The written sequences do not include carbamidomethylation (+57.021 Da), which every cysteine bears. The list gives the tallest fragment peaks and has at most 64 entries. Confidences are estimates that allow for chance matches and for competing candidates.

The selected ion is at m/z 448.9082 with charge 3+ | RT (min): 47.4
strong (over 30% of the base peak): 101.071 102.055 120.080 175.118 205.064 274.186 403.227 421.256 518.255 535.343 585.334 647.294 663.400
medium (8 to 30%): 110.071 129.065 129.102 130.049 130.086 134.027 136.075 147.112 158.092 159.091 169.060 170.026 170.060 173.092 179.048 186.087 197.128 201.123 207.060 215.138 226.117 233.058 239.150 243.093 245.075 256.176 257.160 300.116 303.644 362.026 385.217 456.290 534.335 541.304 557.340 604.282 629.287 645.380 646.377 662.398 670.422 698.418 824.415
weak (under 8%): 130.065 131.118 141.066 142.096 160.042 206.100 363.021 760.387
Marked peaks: immonium E = 102.055; b2-NH3++ = 120.080; y1-NH3+ = 158.092; y1+ = 175.118; int. VT = 201.123; b2-NH3+ = 239.150; int. ED = 245.075; b2+ = 256.176; y2-NH3+ = 257.160; y2+ = 274.186; y3-H2O+ = 385.217; y3+ = 403.227; b4+ = 456.290; y4+ = 518.255; a5+ = 557.340; b5+ = 585.334; y5-H2O+ = 629.287; y5+ = 647.294; a6+ = 670.422; b6+ = 698.418; y6+ = 760.387
Candidate peptides:
1. VRVTELEDEVR: 0.99
Modified residues: none; Elemental formula: C56H97N17O21; Theoretical neutral mass: 1343.7045 Da; Precursor error: -1.3 ppm; Taxon: Homo sapiens; Observed mass: 1343.703 Da; Residues whose order the peaks leave open: V1-R2, V3-T4

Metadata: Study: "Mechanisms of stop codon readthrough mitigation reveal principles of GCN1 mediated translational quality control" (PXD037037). Organisms in this study: Caenorhabditis elegans and Homo sapiens. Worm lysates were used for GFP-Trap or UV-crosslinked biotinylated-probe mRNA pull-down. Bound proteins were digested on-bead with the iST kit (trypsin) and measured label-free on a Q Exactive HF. Proteins were digested with trypsin. Instrument: Q Exactive HF, HCD.